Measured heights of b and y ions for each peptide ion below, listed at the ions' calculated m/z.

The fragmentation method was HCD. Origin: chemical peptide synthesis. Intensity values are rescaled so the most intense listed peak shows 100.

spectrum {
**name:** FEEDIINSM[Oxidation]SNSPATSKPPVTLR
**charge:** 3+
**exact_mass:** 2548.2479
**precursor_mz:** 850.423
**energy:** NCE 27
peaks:
901.957  100.0 <y(17)(2+)>
958.499  86.9 <y(18)(2+)>
682.425  58.1 <y(6)>
521.188  42.4 <b(4)>
277.118  42.3 <b(2)>
844.935  38.5 <y(16)(2+)>
634.272  33.3 <b(5)>
1137.076  19.9 <y(21)(2+)>
727.902  17.1 <y(14)(2+)>
801.419  16.8 <y(15)(2+)>
1072.554  15.0 <y(20)(2+)>
1015.041  14.5 <y(19)(2+)>
583.848  13.6 <y(11)(2+)>
406.161  13.0 <b(3)>
1166.689  11.6 <y(11)>
747.356  10.4 <b(6)>
684.386  6.7 <y(13)(2+)>
627.364  6.1 <y(12)(2+)>
897.552  4.7 <y(8)>
998.599  4.5 <y(9)>
175.119  4.3 <y(1)>
585.372  4.2 <y(5)>
810.520  4.0 <y(7)>
341.716  4.0 <y(6)(2+)>
389.251  3.7 <y(3)>
499.803  3.4 <y(9)(2+)>
1253.721  2.9 <y(12)>
1201.597  2.2 <y(22)(2+)>
1454.796  1.8 <y(14)>
948.431  1.6 <b(8)>
449.279  1.4 <y(8)(2+)>
288.203  1.2 <y(2)>
1069.636  1.2 <y(10)>
1383.573  1.2 <b(12)>
405.763  1.1 <y(7)(2+)>
1095.466  0.9 <b(9)>
535.322  0.8 <y(10)(2+)>
1367.764  0.7 <y(13)>
1081.010  0.6 <b(20)(2+)>
}

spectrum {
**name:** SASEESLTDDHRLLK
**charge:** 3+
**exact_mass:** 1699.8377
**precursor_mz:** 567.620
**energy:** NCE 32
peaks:
771.892  100.0 <y(13)(2+)>
159.076  51.1 <b(2)>
663.854  41.9 <y(11)(2+)>
599.333  30.9 <y(10)(2+)>
728.376  19.4 <y(12)(2+)>
666.441  18.4 <y(5)>
147.113  13.6 <y(1)>
997.543  11.3 <y(8)>
499.275  9.8 <y(8)(2+)>
333.724  9.3 <y(5)(2+)>
807.410  9.3 <y(14)(2+)>
781.468  6.8 <y(6)>
246.108  6.7 <b(3)>
555.817  6.6 <y(9)(2+)>
896.495  6.5 <y(7)>
187.144  5.9 <y(3)(2+)>
777.873  5.0 <b(14)(2+)>
391.238  4.7 <y(6)(2+)>
529.382  3.9 <y(4)>
260.197  3.3 <y(2)>
373.281  2.1 <y(3)>
}

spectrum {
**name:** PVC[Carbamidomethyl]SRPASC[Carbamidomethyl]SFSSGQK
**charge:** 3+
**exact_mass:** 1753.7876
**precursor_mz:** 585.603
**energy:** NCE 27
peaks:
779.840  100.0 <y(14)(2+)>
829.375  25.8 <y(15)(2+)>
197.128  11.3 <b(2)>
699.825  11.2 <y(13)(2+)>
147.113  9.9 <y(1)>
740.357  3.2 <y(7)>
275.171  2.9 <y(2)>
357.159  2.8 <b(3)>
1155.510  2.2 <y(11)>
}

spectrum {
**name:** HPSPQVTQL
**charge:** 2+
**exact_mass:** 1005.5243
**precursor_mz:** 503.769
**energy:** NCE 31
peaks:
547.262  100.0 <b(5)>
646.331  71.8 <b(6)>
235.119  50.9 <b(2)>
274.135  38.6 <b(5)(2+)>
132.102  27.1 <y(1)>
374.193  25.2 <b(7)(2+)>
747.378  23.3 <b(7)>
260.160  22.3 <y(2)>
875.437  18.1 <b(8)>
361.208  15.6 <y(3)>
322.151  13.1 <b(3)>
323.669  10.4 <b(6)(2+)>
438.222  1.5 <b(8)(2+)>
419.204  1.4 <b(4)>
210.106  1.3 <b(4)(2+)>
}

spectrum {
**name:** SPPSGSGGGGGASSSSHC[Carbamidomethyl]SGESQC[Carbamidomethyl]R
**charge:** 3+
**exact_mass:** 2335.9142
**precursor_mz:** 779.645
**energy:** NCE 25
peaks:
1076.922  100.0 <y(23)(2+)>
185.092  27.4 <b(2)>
1028.396  16.0 <y(22)(2+)>
984.880  12.8 <y(21)(2+)>
912.853  11.8 <y(19)(2+)>
956.369  9.6 <y(20)(2+)>
884.342  4.4 <y(18)(2+)>
823.336  4.4 <y(7)>
983.367  4.2 <y(8)>
282.145  3.9 <b(3)>
369.177  3.1 <b(4)>
513.230  2.9 <b(6)>
855.831  2.7 <y(17)(2+)>
677.785  2.7 <b(17)(2+)>
770.299  2.6 <y(14)(2+)>
}

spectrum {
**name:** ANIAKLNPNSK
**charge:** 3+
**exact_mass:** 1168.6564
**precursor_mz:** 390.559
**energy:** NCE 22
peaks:
492.795  100.0 <y(9)(2+)>
436.253  98.7 <y(8)(2+)>
549.817  40.1 <y(10)(2+)>
186.087  37.1 <b(2)>
445.241  31.2 <y(4)>
400.735  29.1 <y(7)(2+)>
672.367  17.9 <y(6)>
223.124  17.6 <y(4)(2+)>
559.283  11.1 <y(5)>
871.500  6.0 <y(8)>
800.462  5.5 <y(7)>
299.171  3.5 <b(3)>
234.145  3.4 <y(2)>
348.188  3.3 <y(3)>
611.388  1.2 <b(6)>
147.113  0.8 <y(1)>
}

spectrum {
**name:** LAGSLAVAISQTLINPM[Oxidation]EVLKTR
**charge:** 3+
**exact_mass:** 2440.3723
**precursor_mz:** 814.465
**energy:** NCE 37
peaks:
989.545  100.0 <y(8)>
1103.588  77.1 <y(9)>
495.276  68.2 <y(8)(2+)>
1216.672  65.5 <y(10)>
242.150  58.9 <b(3)>
175.119  57.4 <y(1)>
185.128  48.4 <b(2)>
276.167  35.8 <y(2)>
329.182  35.2 <b(4)>
616.414  31.4 <y(5)>
1329.756  28.7 <y(11)>
517.346  26.9 <y(4)>
1430.804  24.4 <y(12)>
745.457  21.6 <y(6)>
404.262  20.3 <y(3)>
1645.894  19.8 <y(14)>
823.451  17.5 <y(14)(2+)>
513.303  17.0 <b(6)>
683.409  16.7 <b(8)>
552.298  15.9 <y(9)(2+)>
665.382  14.1 <y(11)(2+)>
}

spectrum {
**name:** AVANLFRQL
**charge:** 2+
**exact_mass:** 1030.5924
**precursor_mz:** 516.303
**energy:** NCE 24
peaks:
450.756  100.0 <b(8)(2+)>
132.102  51.3 <y(1)>
900.505  38.5 <b(8)>
861.494  27.7 <y(7)>
563.330  18.2 <y(4)>
790.457  14.9 <y(6)>
171.113  13.2 <b(2)>
676.414  9.8 <y(5)>
416.262  7.2 <y(3)>
242.150  6.2 <b(3)>
431.251  5.0 <y(7)(2+)>
260.160  4.4 <y(2)>
469.277  3.7 <b(5)>
772.446  2.8 <b(7)>
356.193  2.5 <b(4)>
}

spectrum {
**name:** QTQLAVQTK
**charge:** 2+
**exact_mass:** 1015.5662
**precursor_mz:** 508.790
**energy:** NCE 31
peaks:
546.325  100.0 <y(5)>
659.409  59.5 <y(6)>
475.287  50.7 <y(4)>
147.113  49.6 <y(1)>
248.160  32.4 <y(2)>
787.467  26.7 <y(7)>
376.219  26.1 <y(3)>
230.114  24.6 <b(2)>
888.515  12.0 <y(8)>
}

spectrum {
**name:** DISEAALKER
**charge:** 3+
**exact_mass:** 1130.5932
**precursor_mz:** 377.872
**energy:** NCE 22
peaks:
452.248  100.0 <y(8)(2+)>
344.211  8.8 <y(6)(2+)>
687.415  5.9 <y(6)>
229.118  5.1 <b(2)>
408.732  3.5 <y(7)(2+)>
616.378  3.5 <y(5)>
545.341  3.0 <y(4)>
432.257  2.9 <y(3)>
175.119  1.1 <y(1)>
308.692  1.1 <y(5)(2+)>
304.162  1.0 <y(2)>
508.790  0.7 <y(9)(2+)>
273.174  0.4 <y(4)(2+)>
316.150  0.1 <b(3)>
816.457  0.1 <y(7)>
216.632  0.1 <y(3)(2+)>
}

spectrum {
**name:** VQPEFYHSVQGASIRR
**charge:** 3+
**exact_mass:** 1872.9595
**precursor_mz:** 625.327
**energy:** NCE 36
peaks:
823.924  100.0 <y(14)(2+)>
710.876  33.9 <y(12)(2+)>
175.119  31.6 <y(1)>
228.134  22.2 <b(2)>
775.397  20.0 <y(13)(2+)>
555.810  17.6 <y(10)(2+)>
637.342  17.0 <y(11)(2+)>
487.281  10.2 <y(9)(2+)>
659.395  3.5 <y(6)>
}